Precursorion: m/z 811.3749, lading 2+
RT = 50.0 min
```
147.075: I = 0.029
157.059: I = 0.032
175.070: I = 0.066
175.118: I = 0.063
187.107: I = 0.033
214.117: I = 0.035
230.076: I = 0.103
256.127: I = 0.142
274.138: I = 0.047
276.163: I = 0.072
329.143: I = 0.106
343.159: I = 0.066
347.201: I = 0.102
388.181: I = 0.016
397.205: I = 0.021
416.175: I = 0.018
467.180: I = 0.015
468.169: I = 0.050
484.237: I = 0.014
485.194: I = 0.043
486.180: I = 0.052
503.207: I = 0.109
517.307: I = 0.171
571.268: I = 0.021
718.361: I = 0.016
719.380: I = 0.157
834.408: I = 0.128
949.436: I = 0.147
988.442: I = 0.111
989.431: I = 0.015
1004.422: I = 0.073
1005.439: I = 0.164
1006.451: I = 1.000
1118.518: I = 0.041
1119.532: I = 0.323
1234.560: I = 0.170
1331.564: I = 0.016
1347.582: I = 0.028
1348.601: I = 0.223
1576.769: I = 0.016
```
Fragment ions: {"175.12": "y1", "276.16": "y2", "347.20": "y3", "719.38": "y5", "834.41": "y6", "949.44": "y7", "1006.45": "y8", "1119.53": "y9", "1234.56": "y10", "1348.60": "y11", "175.07": "b2", "274.14": "b3", "388.18": "b4", "503.21": "b5", "988.44": "y8-H2O", "989.43": "y8-NH3", "1331.56": "y11-NH3", "157.06": "b2-H2O", "256.13": "b3-H2O", "485.19": "b5-H2O", "486.18": "b5-NH3", "147.08": "a2", "187.11": "SV internal", "214.12": "VN internal", "230.08": "ND internal", "329.14": "VND internal", "343.16": "NDI internal", "416.18": "SVND internal"}
Sequence: SSVNDIGDDWK[+58.0055]ATR
Estimated confidence: likely

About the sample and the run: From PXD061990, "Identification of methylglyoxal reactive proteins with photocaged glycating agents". Source organism: Homo sapiens. Cleavage enzyme: trypsin. MS instrument: Q Exactive.